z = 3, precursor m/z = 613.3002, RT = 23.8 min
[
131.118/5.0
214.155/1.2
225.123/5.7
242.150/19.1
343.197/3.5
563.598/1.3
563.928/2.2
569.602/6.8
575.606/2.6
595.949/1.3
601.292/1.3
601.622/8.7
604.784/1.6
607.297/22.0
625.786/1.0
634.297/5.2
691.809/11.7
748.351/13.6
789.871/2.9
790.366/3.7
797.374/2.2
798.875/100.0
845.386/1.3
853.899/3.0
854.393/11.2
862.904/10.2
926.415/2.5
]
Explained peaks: 797.37 is y6, 926.42 is y7, 691.81 is y11 2+, 748.35 is y12 2+, 798.88 is y13 2+, 862.90 is y14 2+, 575.61 is y14 3+, 242.15 is b2, 343.20 is b3, 625.79 is y10-NH3 2+, 789.87 is y13-H2O 2+, 790.37 is y13-NH3 2+, 853.90 is y14-H2O 2+, 854.39 is y14-NH3 2+, 225.12 is b2-NH3, 214.16 is a2, 607.30 is p-H2O 3+
Candidates:
- IQTLDQNVEYNGC(cam)RK (confident, 99%)
Molecular formula: C76H124N24O27S; Mass error: -0.0 ppm; Share of listed intensity explained: 86%; Order taken from the database: D5-V8, Y10-K15

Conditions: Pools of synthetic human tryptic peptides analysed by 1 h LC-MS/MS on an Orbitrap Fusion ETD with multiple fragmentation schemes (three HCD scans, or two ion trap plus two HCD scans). Recorded for this sample: run type: standard. Fragmentation used: HCD. Origin: chemical peptide synthesis.